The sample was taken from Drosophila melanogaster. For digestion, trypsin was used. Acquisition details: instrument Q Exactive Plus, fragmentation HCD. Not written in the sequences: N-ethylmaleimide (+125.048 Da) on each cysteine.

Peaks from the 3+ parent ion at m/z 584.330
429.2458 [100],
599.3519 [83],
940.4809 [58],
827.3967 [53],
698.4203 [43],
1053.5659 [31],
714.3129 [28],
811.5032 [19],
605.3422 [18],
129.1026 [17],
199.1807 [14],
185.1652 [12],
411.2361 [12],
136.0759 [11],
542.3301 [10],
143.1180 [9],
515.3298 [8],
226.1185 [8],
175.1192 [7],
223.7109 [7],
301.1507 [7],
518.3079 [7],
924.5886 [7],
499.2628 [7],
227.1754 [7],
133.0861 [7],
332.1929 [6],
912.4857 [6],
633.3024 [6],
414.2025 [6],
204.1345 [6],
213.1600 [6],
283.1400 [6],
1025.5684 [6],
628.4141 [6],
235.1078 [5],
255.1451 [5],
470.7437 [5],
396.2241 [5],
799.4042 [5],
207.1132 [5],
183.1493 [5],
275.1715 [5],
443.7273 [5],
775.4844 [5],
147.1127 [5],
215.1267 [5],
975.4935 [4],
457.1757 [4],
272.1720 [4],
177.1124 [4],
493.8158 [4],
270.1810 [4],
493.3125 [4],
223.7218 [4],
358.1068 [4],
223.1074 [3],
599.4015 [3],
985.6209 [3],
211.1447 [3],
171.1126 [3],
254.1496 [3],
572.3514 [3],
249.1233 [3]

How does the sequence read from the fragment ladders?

The precursor m/z of 584.330 at charge 3+ translates to a neutral mass of 1749.968 Da.

y series, read from the C-terminus, starting from water plus a proton (19.018):
y1 147.1127: +128.0949 = K
y2 204.1345: +57.0218 = G
y3 275.1715: +71.0370 = A
y4 332.1929: +57.0214 = G
y5 429.2458: +97.0529 = P
y6 542.3301: +113.0843 = L/I
y7 599.3519: +57.0218 = G
y8 698.4203: +99.0684 = V
y9 811.5032: +113.0829 = L/I
y10 924.5886: +113.0854 = L/I
How far from the last y ion to MH+? 826.39 = a gap, left open

b-ion ladder, read starting at the N-terminus, from a single proton (1.007):
b ion 714.3129: +713.3056 = a gap, left open
b ion 827.3967: +113.0838 = L/I
b ion 940.4809: +113.0842 = L/I
b ion 1053.5659: +113.0850 = L/I

Together the steps give [713.3056 Da]LLLVGLPGAGK, with each open stretch written as its mass. Mass does not tell L from I, so L stands for either.

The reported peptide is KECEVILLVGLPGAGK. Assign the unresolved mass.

713.3056 = KEC[+125.0477]EV (calculated 713.305)
The peptide's calculated mass is 1749.970 Da.

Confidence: secure
Peak assignments:
- 129.1026: y1-H2O
- 143.1180: internal-GL-CO
- 147.1127: y1
- 171.1126: internal-GL
- 183.1493: internal-LP-CO
- 185.1652: internal-VI-CO
- 199.1807: internal-IL-CO
- 204.1345: y2
- 211.1447: internal-LP
- 213.1600: internal-VI
- 215.1267: y5++
- 226.1185: internal-PGA
- 227.1754: internal-IL
- 270.1810: internal-LVG
- 275.1715: y3
- 283.1400: internal-PGAG
- 332.1929: y4
- 358.1068: internal-EC
- 414.2025: b6++
- 429.2458: y5
- 457.1757: internal-CEV
- 470.7437: b7++
- 542.3301: y6
- 599.3519: y7
- 698.4203: y8
- 714.3129: b5
- 799.4042: a6
- 811.5032: y9
- 827.3967: b6
- 912.4857: a7
- 924.5886: y10
- 940.4809: b7
- 1025.5684: a8
- 1053.5659: b8